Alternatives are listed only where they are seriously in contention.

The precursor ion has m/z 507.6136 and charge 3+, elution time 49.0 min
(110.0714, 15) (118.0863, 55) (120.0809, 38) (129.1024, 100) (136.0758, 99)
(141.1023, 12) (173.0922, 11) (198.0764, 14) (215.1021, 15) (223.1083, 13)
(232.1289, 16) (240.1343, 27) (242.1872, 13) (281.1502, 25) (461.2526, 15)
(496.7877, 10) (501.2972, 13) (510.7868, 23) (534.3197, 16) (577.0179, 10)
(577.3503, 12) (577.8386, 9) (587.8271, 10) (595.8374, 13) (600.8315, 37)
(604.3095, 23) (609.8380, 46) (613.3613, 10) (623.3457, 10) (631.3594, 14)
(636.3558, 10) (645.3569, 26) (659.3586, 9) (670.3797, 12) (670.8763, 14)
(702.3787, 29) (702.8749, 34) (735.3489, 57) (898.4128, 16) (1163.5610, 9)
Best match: KLTGM[Oxidation]AFRVPTANV, fairly confident, 90%
Calculated mass: 1519.8181 Da | Share of listed intensity explained: 38% | Cleavages seen: 6 of 13 | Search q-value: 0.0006 | Source protein: Glyceraldehyde-3-phosphate dehydrogenase (GAPDH, P04406) | Residues: 227-240 | Taxon: Homo sapiens
Identified fragments:
  118.0863 y1
  609.8380 b11++
  120.0809 immonium F
  600.8315 b11-H2O++
  702.8749 b13++ isotope
  702.3787 b13++
  645.3569 b12++
  510.7868 b9++
  232.1289 y2
  215.1021 y2-NH3
  461.2526 b8++
  242.1872 b2
  636.3558 b12-H2O++

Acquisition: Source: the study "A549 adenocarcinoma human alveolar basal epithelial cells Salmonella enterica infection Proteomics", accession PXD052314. Organisms in this study: Escherichia coli and Homo sapiens. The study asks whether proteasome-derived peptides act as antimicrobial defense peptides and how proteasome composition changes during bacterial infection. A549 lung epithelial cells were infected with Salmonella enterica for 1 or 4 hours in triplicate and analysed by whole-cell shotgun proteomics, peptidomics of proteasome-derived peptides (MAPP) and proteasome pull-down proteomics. Sample conditions: strain: A549; material: cells. Prep note: protease digestion skipped. Run on Orbitrap Exploris 480, fragmented with HCD.